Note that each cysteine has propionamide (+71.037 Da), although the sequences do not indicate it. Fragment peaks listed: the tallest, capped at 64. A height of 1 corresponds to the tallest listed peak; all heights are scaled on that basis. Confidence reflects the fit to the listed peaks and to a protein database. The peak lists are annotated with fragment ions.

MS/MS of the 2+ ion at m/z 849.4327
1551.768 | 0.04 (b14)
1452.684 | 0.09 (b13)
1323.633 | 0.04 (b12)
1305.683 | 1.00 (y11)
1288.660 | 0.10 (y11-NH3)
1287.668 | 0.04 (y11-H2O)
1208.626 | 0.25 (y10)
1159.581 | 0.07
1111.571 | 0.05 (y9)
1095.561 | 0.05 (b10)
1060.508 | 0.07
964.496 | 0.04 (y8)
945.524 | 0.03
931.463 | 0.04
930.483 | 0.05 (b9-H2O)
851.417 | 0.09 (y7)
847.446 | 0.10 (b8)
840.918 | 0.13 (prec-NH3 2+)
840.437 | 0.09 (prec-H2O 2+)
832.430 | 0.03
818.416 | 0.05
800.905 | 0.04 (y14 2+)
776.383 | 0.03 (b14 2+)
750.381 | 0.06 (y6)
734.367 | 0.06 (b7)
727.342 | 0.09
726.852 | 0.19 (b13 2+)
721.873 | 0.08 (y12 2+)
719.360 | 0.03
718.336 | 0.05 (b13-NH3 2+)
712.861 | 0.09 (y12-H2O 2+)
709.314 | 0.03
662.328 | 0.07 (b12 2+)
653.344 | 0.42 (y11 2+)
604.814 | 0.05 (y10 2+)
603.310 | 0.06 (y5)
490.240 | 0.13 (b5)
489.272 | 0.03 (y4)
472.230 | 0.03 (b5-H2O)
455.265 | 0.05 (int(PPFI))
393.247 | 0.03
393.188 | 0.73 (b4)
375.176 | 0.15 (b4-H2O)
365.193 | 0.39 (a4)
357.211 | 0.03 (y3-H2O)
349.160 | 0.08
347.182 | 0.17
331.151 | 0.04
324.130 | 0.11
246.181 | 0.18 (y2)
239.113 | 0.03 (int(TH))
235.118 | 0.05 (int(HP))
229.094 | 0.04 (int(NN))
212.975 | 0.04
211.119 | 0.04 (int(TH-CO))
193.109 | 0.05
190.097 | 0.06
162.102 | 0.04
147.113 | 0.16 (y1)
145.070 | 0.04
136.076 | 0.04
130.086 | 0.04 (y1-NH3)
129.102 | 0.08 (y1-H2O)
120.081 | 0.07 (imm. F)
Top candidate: PGTHPPFITFNNEVK, 99%
Chemical formula: C79H116N20O22
Monoisotopic mass: 1696.8573 Da
Precursor mass error: -3.8 ppm
Explained intensity: 83%
Bond coverage: 13 of 14
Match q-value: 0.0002
Source protein: Chloride intracellular channel protein 4 (CLIC4, Q9XSA7)
Location: 71-85
Protein's organism: Bos taurus
Neutral mass: 1696.851 Da
Specificity: one end was not made by the enzyme
Order taken from the database: G2-T3

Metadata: Organism(s): Bos taurus. Sample conditions: strain: German Holstein; material: kidney cortex and medulla; medium: total mixed ration, 15% crude protein. The protease here was trypsin. Which instrument? Q Exactive HF.